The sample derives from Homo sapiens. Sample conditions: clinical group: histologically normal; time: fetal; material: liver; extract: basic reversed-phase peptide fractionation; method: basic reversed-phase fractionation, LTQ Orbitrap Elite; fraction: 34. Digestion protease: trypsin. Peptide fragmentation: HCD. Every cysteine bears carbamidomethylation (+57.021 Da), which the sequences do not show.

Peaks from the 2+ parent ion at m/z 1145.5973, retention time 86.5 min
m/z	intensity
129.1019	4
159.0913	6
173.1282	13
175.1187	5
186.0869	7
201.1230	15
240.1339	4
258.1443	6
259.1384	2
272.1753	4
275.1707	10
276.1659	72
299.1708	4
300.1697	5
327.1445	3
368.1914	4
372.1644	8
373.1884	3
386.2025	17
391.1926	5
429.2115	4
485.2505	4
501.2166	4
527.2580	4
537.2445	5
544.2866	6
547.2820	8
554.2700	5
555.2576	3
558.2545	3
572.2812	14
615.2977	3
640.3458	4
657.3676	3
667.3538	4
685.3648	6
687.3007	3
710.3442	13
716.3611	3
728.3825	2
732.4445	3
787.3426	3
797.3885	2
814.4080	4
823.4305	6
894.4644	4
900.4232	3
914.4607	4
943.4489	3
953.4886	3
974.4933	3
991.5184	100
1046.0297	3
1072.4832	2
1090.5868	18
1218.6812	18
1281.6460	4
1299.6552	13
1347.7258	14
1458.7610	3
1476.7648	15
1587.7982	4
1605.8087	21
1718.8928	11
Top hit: SLGQWLQ(+0.98)EEKVPAIYGVDTR
How sure: 99%
PTMs: deamidation on Q7
Elemental formula: C103H160N26O33
Share of listed intensity explained: 89%
Bond coverage: 17 of 19
Protein match: Carbamoyl-phosphate synthase [ammonia], mitochondrial (CPS1, P31327)
Residues: 148-167
Species: Homo sapiens
Observed mass: 2289.180 Da
Residues whose order the peaks leave open: S1-L2, G16-V17
Peak assignments: 159.0913 (immonium W) | 173.1282 (a2+) | 175.1187 (y1+) | 186.0869 (int GQ) | 201.1230 (b2+) | 240.1339 (b3-H2O+) | 258.1443 (b3+) | 259.1384 (y2-NH3+) | 272.1753 (int WL-CO) | 276.1659 (y2+) | 299.1708 (int LGQ) | 300.1697 (int WL) | 368.1914 (b4-H2O+) | 372.1644 (int GQW) | 386.2025 (b4+) | 391.1926 (y3+) | 429.2115 (int WLQ(+0.98)) | 485.2505 (int LGQW) | 501.2166 (int LQ(+0.98)EE) | 544.2866 (a5+) | 547.2820 (y5+) | 554.2700 (b5-H2O+) | 555.2576 (b5-NH3+) | 558.2545 (int WLQ(+0.98)E) | 572.2812 (b5+) | 657.3676 (a6+) | 667.3538 (b6-H2O+) | 685.3648 (b6+) | 710.3442 (y6+) | 797.3885 (b7-NH3+) | 814.4080 (b7+) | 823.4305 (y7+) | 894.4644 (y8+) | 943.4489 (b8+) | 974.4933 (y9-NH3+) | 991.5184 (y9+) | 1072.4832 (b9+) | 1090.5868 (y10+) | 1218.6812 (y11+) | 1281.6460 (b11-H2O+) | 1299.6552 (b11+) | 1347.7258 (y12+) | 1458.7610 (y13-H2O+) | 1476.7648 (y13+) | 1587.7982 (y14-H2O+) | 1605.8087 (y14+) | 1718.8928 (y15+)